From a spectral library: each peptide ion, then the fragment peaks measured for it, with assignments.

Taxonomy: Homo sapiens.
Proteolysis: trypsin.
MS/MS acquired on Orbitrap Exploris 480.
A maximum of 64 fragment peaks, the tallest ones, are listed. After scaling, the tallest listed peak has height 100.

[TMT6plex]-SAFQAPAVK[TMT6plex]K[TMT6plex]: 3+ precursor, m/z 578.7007
120.081 = 4 = imm. F
136.076 = 2
155.126 = 1
173.149 = 3
186.153 = 3
230.170 = 14 = whole tag
248.180 = 1
253.241 = 100
289.207 = 1 = a1
311.238 = 2
317.202 = 3 = b1
360.244 = 1 = a2
376.275 = 3 = y1
388.239 = 3 = b2
507.313 = 2 = a3
535.307 = 4 = b3
552.334 = 1
635.371 = 2 = a4
663.366 = 6 = b4
677.484 = 1
706.408 = 1 = a5
733.534 = 1 = y2
734.404 = 4 = b5
832.603 = 1 = y3
845.575 = 6
902.492 = 1 = b7
916.613 = 2
1000.691 = 8 = y5
1001.573 = 2
1071.727 = 3 = y6
1156.703 = 1
1423.859 = 3
1425.853 = 1
1561.949 = 2
1578.971 = 7
1734.086 = 4 = precursor
Estimated confidence: 99%

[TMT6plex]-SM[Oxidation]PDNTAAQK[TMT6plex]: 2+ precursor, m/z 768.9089
173.149 = 4
186.153 = 3
230.170 = 20 = whole tag
239.105 = 2
247.196 = 2
251.247 = 100
273.212 = 2
289.207 = 7 = a1
317.202 = 8 = b1
327.130 = 1 = int PDN
372.244 = 4
374.259 = 1
376.275 = 6 = y1
393.013 = 2
400.238 = 5 = b2-CH4SO
410.167 = 1
464.236 = 2 = b2
504.333 = 4 = y2
575.370 = 7 = y3
612.318 = 7 = b4-CH4SO
646.407 = 6 = y4
726.361 = 4 = b5-CH4SO
747.455 = 2 = y5
799.413 = 1
827.406 = 3 = b6-CH4SO
861.498 = 5 = y6
870.449 = 1
898.444 = 2 = b7-CH4SO
969.484 = 3 = b8-CH4SO
1030.536 = 1
1071.563 = 2
1073.576 = 7 = y8
1097.542 = 3 = b9-CH4SO
1115.549 = 2
1130.600 = 2
1156.612 = 1 = y9-CH4SO
1300.677 = 1
1301.664 = 1
1317.689 = 5
1318.692 = 7
1454.783 = 2
1472.808 = 13
Estimated confidence: 99%